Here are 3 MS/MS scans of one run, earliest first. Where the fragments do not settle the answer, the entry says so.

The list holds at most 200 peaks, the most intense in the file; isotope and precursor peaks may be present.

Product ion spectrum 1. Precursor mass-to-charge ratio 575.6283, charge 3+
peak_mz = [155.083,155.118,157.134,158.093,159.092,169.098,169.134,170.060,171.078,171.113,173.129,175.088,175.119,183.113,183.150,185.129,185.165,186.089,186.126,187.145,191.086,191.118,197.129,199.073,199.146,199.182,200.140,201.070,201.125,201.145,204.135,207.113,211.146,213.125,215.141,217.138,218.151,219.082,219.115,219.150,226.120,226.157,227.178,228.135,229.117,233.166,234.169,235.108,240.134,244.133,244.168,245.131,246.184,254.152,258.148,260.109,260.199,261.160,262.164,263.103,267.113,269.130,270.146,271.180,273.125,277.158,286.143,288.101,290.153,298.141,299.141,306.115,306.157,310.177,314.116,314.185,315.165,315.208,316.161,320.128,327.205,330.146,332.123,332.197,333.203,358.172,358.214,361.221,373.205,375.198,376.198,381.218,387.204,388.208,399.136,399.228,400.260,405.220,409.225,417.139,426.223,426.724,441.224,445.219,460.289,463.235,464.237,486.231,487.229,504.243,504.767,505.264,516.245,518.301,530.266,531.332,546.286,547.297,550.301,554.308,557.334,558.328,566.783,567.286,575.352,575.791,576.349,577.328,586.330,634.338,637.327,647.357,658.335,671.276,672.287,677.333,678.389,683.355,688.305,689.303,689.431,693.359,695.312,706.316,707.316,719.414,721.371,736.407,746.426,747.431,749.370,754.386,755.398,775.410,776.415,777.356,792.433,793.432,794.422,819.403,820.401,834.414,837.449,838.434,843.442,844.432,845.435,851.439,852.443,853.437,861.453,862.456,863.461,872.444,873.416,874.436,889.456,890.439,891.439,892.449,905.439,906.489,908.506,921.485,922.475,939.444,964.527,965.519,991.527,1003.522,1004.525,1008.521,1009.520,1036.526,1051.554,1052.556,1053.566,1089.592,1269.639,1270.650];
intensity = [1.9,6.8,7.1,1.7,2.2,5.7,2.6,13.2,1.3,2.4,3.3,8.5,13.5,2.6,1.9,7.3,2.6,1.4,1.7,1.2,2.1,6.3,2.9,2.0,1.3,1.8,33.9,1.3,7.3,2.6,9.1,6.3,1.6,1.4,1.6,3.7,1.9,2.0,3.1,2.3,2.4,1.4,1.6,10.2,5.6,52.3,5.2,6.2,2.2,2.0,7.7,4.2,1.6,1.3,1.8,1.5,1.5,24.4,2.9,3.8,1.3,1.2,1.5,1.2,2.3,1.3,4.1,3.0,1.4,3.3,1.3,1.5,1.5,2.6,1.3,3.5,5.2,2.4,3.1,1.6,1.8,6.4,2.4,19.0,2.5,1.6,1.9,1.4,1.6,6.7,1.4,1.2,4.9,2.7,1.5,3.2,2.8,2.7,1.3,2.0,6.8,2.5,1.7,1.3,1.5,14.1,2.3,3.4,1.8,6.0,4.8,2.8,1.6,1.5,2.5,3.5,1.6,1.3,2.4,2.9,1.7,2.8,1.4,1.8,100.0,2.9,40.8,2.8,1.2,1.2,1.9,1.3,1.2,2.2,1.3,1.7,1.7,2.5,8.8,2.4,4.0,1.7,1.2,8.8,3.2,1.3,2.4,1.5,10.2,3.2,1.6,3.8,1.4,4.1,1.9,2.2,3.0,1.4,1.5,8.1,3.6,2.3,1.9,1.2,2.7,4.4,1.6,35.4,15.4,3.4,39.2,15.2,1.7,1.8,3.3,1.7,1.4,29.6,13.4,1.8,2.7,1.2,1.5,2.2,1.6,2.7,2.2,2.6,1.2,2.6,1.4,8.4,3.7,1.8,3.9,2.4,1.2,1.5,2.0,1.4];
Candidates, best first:
1. [Carbamidomethyl]-GIVESMSIPAEIHER 65%
Observed mass: 1723.863 Da
Peak labels:
158.09: y1-NH3
175.12: y1
200.14: a2
201.15: a2 isotope
228.14: b2
327.21: b3
426.22: y7++
426.72: y7++ isotope
441.22: y3
554.31: y4
683.36: y5
749.37: y13++
754.39: y6
834.41: y7-NH3
851.44: y7
852.44: y7 isotope
874.44: b8
964.53: y8
1051.55: y9
1052.56: y9 isotope
1053.57: y9 2nd isotope
1269.64: y11
1270.65: y11 isotope

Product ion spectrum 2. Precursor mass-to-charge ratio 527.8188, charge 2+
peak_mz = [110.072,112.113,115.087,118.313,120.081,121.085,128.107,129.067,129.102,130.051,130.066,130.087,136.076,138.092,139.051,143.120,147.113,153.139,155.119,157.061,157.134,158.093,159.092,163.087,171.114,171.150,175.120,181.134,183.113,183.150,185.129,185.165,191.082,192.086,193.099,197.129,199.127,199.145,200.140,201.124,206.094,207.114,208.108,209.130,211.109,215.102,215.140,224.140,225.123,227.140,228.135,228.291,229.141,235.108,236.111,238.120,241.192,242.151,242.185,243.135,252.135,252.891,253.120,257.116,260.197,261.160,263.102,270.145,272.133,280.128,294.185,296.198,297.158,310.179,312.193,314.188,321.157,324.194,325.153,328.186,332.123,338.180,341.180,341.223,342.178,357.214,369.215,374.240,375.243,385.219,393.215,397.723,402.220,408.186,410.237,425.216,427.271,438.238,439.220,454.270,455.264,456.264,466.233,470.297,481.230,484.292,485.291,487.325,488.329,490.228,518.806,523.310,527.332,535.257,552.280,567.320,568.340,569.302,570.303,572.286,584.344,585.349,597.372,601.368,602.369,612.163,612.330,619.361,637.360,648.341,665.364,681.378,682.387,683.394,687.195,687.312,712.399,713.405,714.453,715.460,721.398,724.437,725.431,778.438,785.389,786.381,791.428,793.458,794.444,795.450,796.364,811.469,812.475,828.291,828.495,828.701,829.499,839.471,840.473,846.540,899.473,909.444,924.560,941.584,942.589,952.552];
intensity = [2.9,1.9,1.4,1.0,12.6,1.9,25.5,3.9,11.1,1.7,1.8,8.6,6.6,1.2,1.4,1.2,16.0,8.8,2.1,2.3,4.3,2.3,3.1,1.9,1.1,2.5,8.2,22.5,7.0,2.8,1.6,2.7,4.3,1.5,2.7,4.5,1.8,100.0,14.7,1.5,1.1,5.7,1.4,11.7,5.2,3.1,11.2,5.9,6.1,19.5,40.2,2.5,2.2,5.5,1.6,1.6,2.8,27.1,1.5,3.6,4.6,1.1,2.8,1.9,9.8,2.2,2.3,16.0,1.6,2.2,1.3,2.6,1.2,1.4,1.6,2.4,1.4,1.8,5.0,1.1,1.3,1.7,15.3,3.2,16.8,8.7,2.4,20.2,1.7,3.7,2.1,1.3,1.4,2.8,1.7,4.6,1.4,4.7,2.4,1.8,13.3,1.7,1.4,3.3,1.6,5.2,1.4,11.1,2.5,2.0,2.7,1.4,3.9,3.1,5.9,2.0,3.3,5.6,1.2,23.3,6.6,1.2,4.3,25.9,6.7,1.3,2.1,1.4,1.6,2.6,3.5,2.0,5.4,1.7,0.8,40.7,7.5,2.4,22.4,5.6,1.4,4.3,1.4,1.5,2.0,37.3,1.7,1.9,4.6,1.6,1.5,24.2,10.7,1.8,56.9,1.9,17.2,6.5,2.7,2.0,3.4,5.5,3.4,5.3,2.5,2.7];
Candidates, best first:
1. [Acetyl]-ALNLNLNLK 85%
Observed mass: 1053.623 Da
Peak labels:
129.10: y1-H2O
130.09: y1-NH3
147.11: y1
199.15: a2
209.13: b2-H2O
227.14: b2
242.19: y2-H2O
260.20: y2
341.18: b3
342.18: internal NLN
357.21: y3-NH3
374.24: y3
375.24: y3 isotope
454.27: b4
455.26: internal LNLN
456.26: internal LNLN isotope
470.30: y4-NH3
487.33: y4
488.33: y4 isotope
584.34: y5-NH3
585.35: y5-NH3 isotope
601.37: y5
602.37: y5 isotope
714.45: y6
715.46: y6 isotope
811.47: y7-NH3
812.48: y7-NH3 isotope
828.50: y7
829.50: y7 isotope
924.56: y8-NH3
941.58: y8
942.59: y8 isotope

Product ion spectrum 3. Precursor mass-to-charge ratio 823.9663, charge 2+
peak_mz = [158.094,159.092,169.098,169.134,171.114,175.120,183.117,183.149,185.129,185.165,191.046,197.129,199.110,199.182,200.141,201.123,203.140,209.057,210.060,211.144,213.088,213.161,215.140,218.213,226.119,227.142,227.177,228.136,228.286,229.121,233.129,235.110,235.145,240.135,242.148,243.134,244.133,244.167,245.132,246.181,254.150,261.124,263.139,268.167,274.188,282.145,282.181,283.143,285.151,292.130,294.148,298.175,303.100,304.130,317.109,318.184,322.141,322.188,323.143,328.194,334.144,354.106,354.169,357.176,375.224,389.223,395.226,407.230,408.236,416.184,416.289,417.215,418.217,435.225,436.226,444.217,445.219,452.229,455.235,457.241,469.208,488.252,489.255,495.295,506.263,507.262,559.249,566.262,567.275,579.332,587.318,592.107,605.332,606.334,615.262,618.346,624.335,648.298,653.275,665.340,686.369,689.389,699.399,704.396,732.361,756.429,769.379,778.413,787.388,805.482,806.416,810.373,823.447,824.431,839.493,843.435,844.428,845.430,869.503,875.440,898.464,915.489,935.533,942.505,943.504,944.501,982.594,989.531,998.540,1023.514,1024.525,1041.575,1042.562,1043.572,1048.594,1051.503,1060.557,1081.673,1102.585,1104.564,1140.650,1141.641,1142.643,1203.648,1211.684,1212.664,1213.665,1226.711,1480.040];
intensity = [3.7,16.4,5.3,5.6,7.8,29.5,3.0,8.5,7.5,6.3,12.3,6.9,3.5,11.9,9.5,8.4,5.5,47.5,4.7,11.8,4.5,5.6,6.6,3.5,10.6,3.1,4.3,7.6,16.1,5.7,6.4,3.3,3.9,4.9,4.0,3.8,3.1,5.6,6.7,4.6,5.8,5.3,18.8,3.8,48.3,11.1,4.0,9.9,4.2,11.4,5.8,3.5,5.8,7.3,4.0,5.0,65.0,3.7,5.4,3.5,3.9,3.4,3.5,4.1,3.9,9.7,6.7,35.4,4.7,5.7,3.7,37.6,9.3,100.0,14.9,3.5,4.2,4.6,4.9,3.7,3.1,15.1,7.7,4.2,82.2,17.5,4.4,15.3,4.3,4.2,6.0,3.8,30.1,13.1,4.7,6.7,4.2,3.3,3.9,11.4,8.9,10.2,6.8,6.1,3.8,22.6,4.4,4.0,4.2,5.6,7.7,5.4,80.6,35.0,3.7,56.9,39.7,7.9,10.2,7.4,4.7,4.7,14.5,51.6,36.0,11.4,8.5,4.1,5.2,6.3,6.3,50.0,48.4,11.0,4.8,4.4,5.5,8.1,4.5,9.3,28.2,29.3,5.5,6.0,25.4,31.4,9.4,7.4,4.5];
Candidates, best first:
1. EGLLMVLLGPQVLDK + a sodium ion in place of a proton (+21.982 Da) (site open) 90%
Observed mass: 1645.918 Da
Peak labels:
191.05: b2-H2O
209.06: b2
210.06: b2 isotope
244.13: y2-H2O
268.17: internal LGP
283.14: internal GPQ
294.15: a3
304.13: b3-H2O
322.14: b3
323.14: b3 isotope
375.22: y3
407.23: a4
408.24: a4 isotope
417.22: b4-H2O
418.22: b4-H2O isotope
435.23: b4
436.23: b4 isotope
566.26: b5
665.34: b6
699.40: y6
756.43: y7
778.41: b7
869.50: y8
982.59: y9
1081.67: y10

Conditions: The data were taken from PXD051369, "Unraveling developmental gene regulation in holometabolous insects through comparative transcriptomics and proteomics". This one is from Bombyx mori. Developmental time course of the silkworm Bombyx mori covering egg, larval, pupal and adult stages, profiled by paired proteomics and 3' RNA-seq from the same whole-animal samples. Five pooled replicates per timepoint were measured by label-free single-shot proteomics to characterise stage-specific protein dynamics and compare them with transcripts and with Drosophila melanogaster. The sample: material: whole animal; time: pupa, day 3 post-pupation; stage: pupa. The digestion used trypsin. Mass spectrometer Orbitrap Exploris 480, fragmentation HCD.